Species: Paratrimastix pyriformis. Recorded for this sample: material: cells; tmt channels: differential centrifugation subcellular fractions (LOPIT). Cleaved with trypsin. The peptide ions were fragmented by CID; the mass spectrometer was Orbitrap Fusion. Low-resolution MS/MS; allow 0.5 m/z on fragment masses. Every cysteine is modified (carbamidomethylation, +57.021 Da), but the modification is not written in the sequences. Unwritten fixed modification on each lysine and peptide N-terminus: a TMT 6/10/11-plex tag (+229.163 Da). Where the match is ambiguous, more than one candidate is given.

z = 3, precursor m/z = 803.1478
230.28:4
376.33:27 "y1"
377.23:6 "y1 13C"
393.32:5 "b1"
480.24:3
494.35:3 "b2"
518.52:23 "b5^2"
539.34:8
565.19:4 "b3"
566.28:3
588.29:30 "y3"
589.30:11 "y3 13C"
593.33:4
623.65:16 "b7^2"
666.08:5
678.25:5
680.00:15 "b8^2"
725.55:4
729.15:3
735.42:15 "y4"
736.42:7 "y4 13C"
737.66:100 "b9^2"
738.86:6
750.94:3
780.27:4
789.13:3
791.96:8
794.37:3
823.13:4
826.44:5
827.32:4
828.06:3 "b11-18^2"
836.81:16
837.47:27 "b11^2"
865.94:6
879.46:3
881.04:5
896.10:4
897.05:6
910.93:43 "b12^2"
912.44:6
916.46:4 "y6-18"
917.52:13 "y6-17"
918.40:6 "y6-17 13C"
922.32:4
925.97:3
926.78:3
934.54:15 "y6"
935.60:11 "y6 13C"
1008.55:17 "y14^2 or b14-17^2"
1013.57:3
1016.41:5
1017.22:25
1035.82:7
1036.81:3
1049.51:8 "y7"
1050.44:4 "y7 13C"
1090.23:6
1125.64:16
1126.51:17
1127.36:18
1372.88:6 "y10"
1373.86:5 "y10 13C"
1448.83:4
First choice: YTALKPLLDQAFPDK 99%
Mods: only the fixed ones
Monoisotopic mass: 2406.4131 Da
Mass error: +3.5 ppm
Explained intensity: 64%
Bond coverage: 10 of 14
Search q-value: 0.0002